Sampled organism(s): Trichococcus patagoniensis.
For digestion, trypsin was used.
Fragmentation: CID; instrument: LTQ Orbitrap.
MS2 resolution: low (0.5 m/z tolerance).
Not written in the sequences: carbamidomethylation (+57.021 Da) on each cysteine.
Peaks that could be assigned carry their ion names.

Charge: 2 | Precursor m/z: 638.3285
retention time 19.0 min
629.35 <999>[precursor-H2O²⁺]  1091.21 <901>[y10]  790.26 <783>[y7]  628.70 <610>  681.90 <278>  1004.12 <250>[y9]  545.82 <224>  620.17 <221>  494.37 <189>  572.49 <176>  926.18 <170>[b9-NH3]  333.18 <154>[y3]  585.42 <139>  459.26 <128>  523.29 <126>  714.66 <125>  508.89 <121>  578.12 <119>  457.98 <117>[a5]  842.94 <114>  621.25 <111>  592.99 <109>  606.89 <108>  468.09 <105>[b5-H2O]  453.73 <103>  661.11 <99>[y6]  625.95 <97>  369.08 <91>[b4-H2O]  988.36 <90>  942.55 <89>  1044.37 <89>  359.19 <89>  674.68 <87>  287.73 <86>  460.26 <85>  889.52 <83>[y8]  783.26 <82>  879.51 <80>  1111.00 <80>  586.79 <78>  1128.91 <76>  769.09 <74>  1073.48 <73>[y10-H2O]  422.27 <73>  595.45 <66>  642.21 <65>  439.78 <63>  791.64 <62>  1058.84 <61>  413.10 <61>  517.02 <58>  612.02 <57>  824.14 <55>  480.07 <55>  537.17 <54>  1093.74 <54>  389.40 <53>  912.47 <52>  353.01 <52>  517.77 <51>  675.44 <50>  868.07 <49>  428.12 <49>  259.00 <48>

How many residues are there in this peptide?
12 amino acid residues.

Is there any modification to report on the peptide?
None to report.

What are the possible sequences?
LASDVENDVSVK, probability 99%

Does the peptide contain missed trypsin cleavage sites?
Missed cleavages: none.

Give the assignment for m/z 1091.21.
It is y10 at m/z 1091.21: the last 10 residues (SDVENDVSVK), charge 1+.